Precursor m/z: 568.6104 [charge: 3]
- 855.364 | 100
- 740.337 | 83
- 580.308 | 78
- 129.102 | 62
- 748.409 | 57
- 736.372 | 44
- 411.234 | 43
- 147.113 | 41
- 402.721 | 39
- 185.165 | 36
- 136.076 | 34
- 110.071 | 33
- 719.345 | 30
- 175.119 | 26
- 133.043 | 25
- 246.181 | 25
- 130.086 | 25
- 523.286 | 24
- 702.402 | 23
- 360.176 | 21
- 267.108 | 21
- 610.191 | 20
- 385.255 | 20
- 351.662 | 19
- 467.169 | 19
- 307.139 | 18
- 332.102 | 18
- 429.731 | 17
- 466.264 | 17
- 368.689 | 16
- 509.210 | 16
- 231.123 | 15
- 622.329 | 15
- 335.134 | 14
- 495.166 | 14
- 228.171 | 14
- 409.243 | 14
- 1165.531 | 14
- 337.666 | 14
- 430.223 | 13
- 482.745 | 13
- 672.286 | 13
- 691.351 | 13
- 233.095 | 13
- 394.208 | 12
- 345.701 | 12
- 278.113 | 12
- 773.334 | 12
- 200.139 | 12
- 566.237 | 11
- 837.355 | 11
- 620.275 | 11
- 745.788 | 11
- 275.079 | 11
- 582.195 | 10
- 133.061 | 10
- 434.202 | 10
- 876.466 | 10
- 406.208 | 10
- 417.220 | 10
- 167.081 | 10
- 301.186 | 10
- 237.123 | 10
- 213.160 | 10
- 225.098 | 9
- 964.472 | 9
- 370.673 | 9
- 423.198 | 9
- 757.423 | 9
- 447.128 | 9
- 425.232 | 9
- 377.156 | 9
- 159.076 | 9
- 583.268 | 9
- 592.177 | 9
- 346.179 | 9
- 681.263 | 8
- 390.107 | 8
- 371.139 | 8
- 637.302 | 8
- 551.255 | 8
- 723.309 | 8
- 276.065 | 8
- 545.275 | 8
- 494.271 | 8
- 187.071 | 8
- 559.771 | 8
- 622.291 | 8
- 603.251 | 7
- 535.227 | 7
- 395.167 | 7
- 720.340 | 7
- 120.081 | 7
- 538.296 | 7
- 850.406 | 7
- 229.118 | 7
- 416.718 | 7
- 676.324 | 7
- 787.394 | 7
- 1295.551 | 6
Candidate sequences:
1) VKHEQNIDC[+57.0215]GGGYVK (confident, 99%)
Modifications: carbamidomethylation on C9 | Molecular formula: C72H114N22O24S | Precursor error: -0.2 ppm | Intensity explained: 50% | Protein's organism: Homo sapiens | Residues the ladder does not order: V1-K2, H3-E4
Fragment annotation: 110.071 imm(H) | 129.102 y_1-18 | 130.086 y_1-17 | 133.043 imm(C(cam)) | 136.076 imm(Y) | 147.113 y_1 | 228.171 b_2 | 246.181 y_2 | 275.079 internal C[+57.0215]GG | 278.113 internal GGY | 332.102 internal C[+57.0215]GGG | 335.134 internal GGGY | 360.176 b_6-17^2+ | 368.689 b_6^2+ | 370.673 y_7^2+ | 377.156 internal HEQ-18 | 390.107 internal DC[+57.0215]GG | 395.167 internal HEQ | 409.243 y_3 | 416.718 b_7-17^2+ | 425.232 b_7^2+ | 466.264 y_4 | 482.745 b_8^2+ | 494.271 b_4 | 509.210 internal HEQN | 523.286 y_5 | 580.308 y_6 | 622.329 b_5 | 719.345 b_6-17 | 723.309 y_7-17 | 736.372 b_6 | 740.337 y_7 | 837.355 y_8-18 | 855.364 y_8

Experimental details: Sampled organism(s): Homo sapiens. Sample details: clinical group: histologically normal; time: adult; material: B cells; extract: basic reversed-phase peptide fractionation; method: basic reversed-phase fractionation, LTQ Orbitrap Elite; fraction: 18. The fragments were produced by HCD.